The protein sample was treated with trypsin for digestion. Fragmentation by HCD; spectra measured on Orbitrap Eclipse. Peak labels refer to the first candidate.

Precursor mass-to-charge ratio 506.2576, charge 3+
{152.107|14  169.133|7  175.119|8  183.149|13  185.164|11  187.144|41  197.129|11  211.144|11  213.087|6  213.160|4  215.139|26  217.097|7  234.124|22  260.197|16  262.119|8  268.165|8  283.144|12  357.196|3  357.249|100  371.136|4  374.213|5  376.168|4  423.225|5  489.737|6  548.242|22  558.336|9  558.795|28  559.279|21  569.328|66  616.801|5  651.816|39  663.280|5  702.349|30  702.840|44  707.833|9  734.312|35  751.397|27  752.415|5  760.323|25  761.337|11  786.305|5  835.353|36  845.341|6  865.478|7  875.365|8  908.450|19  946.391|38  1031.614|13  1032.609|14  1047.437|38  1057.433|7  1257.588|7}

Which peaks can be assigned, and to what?
PL-28 internal at 183.149; a2 at 187.144; b2-18 at 197.129; PL internal at 211.144; DP internal at 213.087; b2 at 215.139; y2 at 260.197; b3-18 at 268.165; y3 at 357.249; PDPL internal at 423.225; DFRE internal at 548.242; y9(2+) at 558.795; y5 at 569.328; y11(2+) at 651.816; y12(2+) at 702.349; b11 at 1257.588

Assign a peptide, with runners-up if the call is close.
LTADFREDPDPLK (confidence 99%)

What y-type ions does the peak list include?
y2, y3, y5, y9, y11 and y12.